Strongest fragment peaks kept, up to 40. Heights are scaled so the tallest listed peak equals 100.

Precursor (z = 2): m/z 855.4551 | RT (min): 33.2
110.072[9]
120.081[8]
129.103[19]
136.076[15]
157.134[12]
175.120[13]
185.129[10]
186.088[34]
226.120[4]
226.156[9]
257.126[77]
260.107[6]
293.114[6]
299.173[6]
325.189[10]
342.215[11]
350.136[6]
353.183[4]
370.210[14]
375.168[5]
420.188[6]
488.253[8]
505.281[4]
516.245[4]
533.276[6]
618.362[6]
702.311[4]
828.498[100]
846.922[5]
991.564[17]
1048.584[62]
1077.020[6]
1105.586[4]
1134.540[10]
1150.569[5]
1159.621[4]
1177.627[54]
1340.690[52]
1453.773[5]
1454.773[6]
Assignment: ANALYEGYPLSTALAR
Assignment confidence: 99%
Elemental formula: C77H120N20O24 | Calculated mass: 1708.8784 Da | Share of listed intensity explained: 82% | Bond coverage: 9 of 15 | Source protein: Argininosuccinate synthase (argG, P61527) | Position in protein: 80-95 | Measured neutral mass: 1708.896 Da
Fragment assignments:
ion	m/z
y1	175.12
y6	618.36
y8	828.50
y9	991.56
y10	1048.58
y11	1177.63
y12	1340.69
y13	1453.77
b2	186.09
b3	257.13
b4	370.21
b5	533.28
y3-NH3	342.22
y11-H2O	1159.62
b4-NH3	353.18
b5-NH3	516.25
b7-NH3	702.31
a5	505.28
AL-CO internal	157.13
AL internal	185.13
YE internal	293.11
NAL internal	299.17
YEG internal	350.14
Imm-Y	136.08
y13+i	1454.77

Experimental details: Organisms in this study: Nitratidesulfovibrio vulgaris str. Hildenborough and Methanococcus maripaludis S2. Sample conditions: material: whole cells; medium: CCMA medium, anaerobic, 37 °C; time: stationary phase. Enzymatic digestion was performed using trypsin. The measurements used Orbitrap Exploris 480 as the mass spectrometer and HCD for fragmentation.